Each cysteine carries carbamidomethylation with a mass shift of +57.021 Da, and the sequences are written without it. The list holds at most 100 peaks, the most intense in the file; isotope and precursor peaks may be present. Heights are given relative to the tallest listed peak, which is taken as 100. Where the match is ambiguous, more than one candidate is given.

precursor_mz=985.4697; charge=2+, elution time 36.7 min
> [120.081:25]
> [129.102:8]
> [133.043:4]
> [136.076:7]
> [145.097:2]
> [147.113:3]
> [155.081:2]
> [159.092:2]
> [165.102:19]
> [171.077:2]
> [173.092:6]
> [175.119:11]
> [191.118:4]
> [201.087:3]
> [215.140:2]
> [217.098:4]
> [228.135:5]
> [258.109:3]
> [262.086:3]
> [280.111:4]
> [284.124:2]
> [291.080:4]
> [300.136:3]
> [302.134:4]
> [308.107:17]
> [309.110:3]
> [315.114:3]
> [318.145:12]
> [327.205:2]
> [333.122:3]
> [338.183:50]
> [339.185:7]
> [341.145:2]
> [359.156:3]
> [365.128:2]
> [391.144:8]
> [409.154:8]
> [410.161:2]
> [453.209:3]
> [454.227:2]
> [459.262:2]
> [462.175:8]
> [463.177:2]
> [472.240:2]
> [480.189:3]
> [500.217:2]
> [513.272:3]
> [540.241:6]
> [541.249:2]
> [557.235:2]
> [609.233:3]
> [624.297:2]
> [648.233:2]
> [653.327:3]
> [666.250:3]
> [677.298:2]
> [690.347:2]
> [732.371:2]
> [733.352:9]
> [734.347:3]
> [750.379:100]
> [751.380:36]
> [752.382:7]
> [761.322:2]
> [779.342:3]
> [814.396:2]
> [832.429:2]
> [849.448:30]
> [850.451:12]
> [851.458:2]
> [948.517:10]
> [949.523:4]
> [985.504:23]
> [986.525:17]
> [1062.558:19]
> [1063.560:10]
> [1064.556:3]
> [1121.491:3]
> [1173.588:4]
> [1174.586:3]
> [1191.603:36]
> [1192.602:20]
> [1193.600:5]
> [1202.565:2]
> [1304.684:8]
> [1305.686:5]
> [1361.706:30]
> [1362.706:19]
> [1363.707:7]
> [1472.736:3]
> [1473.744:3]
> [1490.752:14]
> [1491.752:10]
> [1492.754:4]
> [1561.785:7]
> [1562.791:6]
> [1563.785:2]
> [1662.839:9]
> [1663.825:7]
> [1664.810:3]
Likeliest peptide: FCTAEGIENVVPLSDYR
Chance of being right: 99%
Elemental formula: C86H132N22O29S; Theoretical neutral mass: 1968.9251 Da; Explained intensity: 80%; Bond coverage: 15 of 16; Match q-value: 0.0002; Precursor neutral mass: 1968.925 Da; Residues the ladder does not order: F1-C2
What each peak is: 750.379 y6, 338.183 y2, 751.380 y6 iso1, 1191.603 y10, 849.448 y7, 1361.706 y12, 120.081 imm(F), 1192.602 y10 iso1, 1362.706 y12 iso1, 1062.558 y9, 308.107 b2, 1490.752 y13, 850.451 y7 iso1, 175.119 y1, 948.517 y8, 1063.560 y9 iso1, 1491.752 y13 iso1, 1662.839 y15, 733.352 y6-NH3, 409.154 b3, 391.144 b3-H2O, 1304.684 y11, 136.076 imm(Y), 1561.785 y14, 339.185 y2 iso1, 752.382 y6 iso2, 1363.707 y12 iso2, 173.092 TA internal, 1562.791 y14 iso1, 540.241 y4, 1193.600 y10 iso2, 1305.686 y11 iso1, 280.111 a2, 949.523 y8 iso1, 1492.754 y13 iso2, 302.134 TAE internal, 133.043 imm(C(cam)), 1173.588 y10-H2O, 333.122 CTA internal, 1121.491 b10, 1174.586 y10-H2O iso1, 359.156 TAEG internal, 1472.736 y13-H2O, 262.086 CT internal, 453.209 y3, 609.233 b5, 779.342 b7, 666.250 b6, 315.114 CTA-H2O internal, 653.327 y5, 1064.556 y9 iso2, 1473.744 y13-H2O iso1, 201.087 AE internal, 480.189 b4, 258.109 AEG internal, 309.110 b2 iso1, 851.458 y7 iso2, 284.124 TAE-H2O internal, 1563.785 y14 iso2, 541.249 y4 iso1, 761.322 b7-H2O, 145.097 TA-CO internal, 732.371 y6-H2O, 410.161 b3 iso1, 832.429 y7-NH3, 155.081 TA-H2O internal

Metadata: Proteolysis was carried out with trypsin. The instrument was Q Exactive HF, and the fragmentation method was HCD.